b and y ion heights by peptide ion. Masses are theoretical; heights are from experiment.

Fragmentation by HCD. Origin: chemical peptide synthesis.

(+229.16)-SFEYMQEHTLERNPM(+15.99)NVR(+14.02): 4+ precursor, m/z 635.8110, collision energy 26
- 189.135 | 12 "y1"
- 323.671 | 16 "y5(2+)"
- 458.743 | 10 "y7(2+)"
- 466.242 | 45 "y11(3+)"
- 509.256 | 8 "y12(3+)"
- 523.264 | 9 "y8(2+)"
- 551.942 | 5 "y13(3+)"
- 579.806 | 33 "y9(2+)"
- 593.313 | 32 "b3"
- 595.623 | 17 "y14(3+)"
- 630.330 | 100 "y10(2+)"
- 632.303 | 75 "b13(3+)"
- 641.292 | 41 "b8(2+)"
- 646.334 | 7 "y5"
- 649.977 | 25 "y15(3+)"
- 691.816 | 23 "b9(2+)"
- 698.859 | 62 "y11(2+)"
- 756.377 | 49 "b4"
- 763.381 | 46 "y12(2+)"
- 784.703 | 5 "b17(3+)"
- 827.410 | 21 "y13(2+)"
- 887.417 | 18 "b5"
- 1015.476 | 9 "b6"
- 1144.518 | 15 "b7"

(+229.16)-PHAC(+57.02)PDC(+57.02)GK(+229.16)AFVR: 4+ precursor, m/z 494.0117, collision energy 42
- 175.119 | 31 "y1"
- 232.645 | 100 "b2(2+)"
- 268.163 | 21 "b3(2+)"
- 274.187 | 2 "y2"
- 327.223 | 5 "b1"
- 348.178 | 9 "b4(2+)"
- 421.256 | 3 "y3"
- 425.279 | 2 "y5(2+)"
- 426.899 | 3 "y9(3+)"
- 453.790 | 11 "y6(2+)"
- 454.218 | 2 "b6(2+)"
- 464.282 | 74 "b2"
- 492.293 | 6 "y4"
- 494.585 | 2 "b9(3+)"
- 518.264 | 1 "b10(3+)"
- 533.805 | 56 "y7(2+)"
- 535.319 | 37 "b3"
- 591.319 | 29 "y8(2+)"
- 639.845 | 63 "y9(2+)"
- 695.350 | 5 "b4"
- 719.860 | 7 "y10(2+)"
- 755.379 | 3 "y11(2+)"
- 906.572 | 1 "y6"

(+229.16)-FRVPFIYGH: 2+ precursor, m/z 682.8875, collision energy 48
- 156.077 | 100 "y1"
- 213.098 | 27 "y2"
- 245.126 | 12 "y4(2+)"
- 365.234 | 3 "b4(2+)"
- 376.162 | 6 "y3"
- 377.239 | 9 "b1"
- 438.768 | 4 "b5(2+)"
- 533.340 | 18 "b2"
- 632.408 | 4 "b3"
- 729.461 | 2 "b4"
- 876.529 | 8 "b5"

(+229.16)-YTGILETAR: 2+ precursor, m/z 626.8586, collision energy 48
- 175.119 | 92 "y1"
- 246.156 | 18 "y2"
- 347.204 | 35 "y3"
- 393.234 | 32 "b1"
- 476.246 | 7 "y4"
- 494.281 | 20 "b2"
- 551.303 | 100 "b3"
- 589.330 | 7 "y5"
- 664.387 | 70 "b4"
- 702.414 | 3 "y6"
- 759.436 | 8 "y7"
- 777.471 | 19 "b5"
- 860.484 | 8 "y8"
- 906.513 | 8 "b6"

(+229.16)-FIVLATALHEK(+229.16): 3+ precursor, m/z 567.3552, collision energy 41
- 321.692 | 56 "y3(2+)"
- 376.276 | 59 "y1"
- 377.239 | 22 "b1"
- 378.234 | 7 "y4(2+)"
- 413.753 | 2 "y5(2+)"
- 490.323 | 48 "b2"
- 505.318 | 100 "y2"
- 589.391 | 97 "b3"
- 642.377 | 60 "y3"
- 702.475 | 68 "b4"
- 755.461 | 14 "y4"
- 773.512 | 45 "b5"
- 826.498 | 6 "y5"
- 874.560 | 23 "b6"
- 945.597 | 9 "b7"
- 998.583 | 4 "y7"
- 1058.681 | 4 "b8"
- 1111.667 | 2 "y8"

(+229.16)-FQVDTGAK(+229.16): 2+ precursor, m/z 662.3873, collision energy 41
- 376.276 | 53 "y1"
- 377.239 | 80 "b1"
- 447.313 | 20 "y2"
- 504.334 | 41 "y3"
- 505.297 | 100 "b2"
- 604.366 | 32 "b3"
- 605.382 | 98 "y4"
- 719.393 | 96 "b4"
- 720.409 | 56 "y5"
- 819.477 | 26 "y6"
- 820.440 | 17 "b5"
- 877.462 | 19 "b6"
- 947.536 | 20 "y7"
- 948.499 | 16 "b7"

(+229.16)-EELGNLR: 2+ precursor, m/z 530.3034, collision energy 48
- 175.119 | 88 "y1"
- 288.203 | 12 "y2"
- 359.213 | 51 "b1"
- 402.246 | 3 "y3"
- 459.267 | 11 "y4"
- 488.255 | 100 "b2"
- 572.352 | 22 "y5"
- 601.339 | 28 "b3"
- 658.361 | 44 "b4"
- 701.394 | 14 "y6"
- 772.404 | 20 "b5"

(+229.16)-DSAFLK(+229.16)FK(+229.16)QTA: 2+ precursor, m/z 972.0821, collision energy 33
- 345.197 | 40 "b1"
- 432.229 | 15 "b2"
- 503.266 | 24 "b3"
- 560.842 | 5 "b6(2+)"
- 590.876 | 5 "y6(2+)"
- 634.376 | 6 "b7(2+)"
- 647.418 | 5 "y7(2+)"
- 650.335 | 22 "b4"
- 676.419 | 22 "y4"
- 720.953 | 12 "y8(2+)"
- 756.471 | 7 "y9(2+)"
- 763.419 | 18 "b5"
- 799.987 | 100 "y10(2+)"
- 813.005 | 46 "b8(2+)"
- 823.488 | 32 "y5"
- 877.034 | 48 "b9(2+)"
- 1120.677 | 27 "b6"
- 1180.745 | 22 "y6"
- 1267.745 | 12 "b7"
- 1293.829 | 14 "y7"
- 1440.898 | 14 "y8"
- 1598.967 | 15 "y10"

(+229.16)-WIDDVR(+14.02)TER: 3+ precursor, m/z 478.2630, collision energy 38
- 175.119 | 12 "y1"
- 304.162 | 2 "y2"
- 337.701 | 100 "y5(2+)"
- 395.214 | 7 "y6(2+)"
- 405.209 | 8 "y3"
- 416.250 | 9 "b1"
- 509.270 | 1 "y8(2+)"
- 529.334 | 4 "b2"
- 629.835 | 2 "b8(2+)"
- 644.361 | 8 "b3"
- 759.387 | 24 "b4"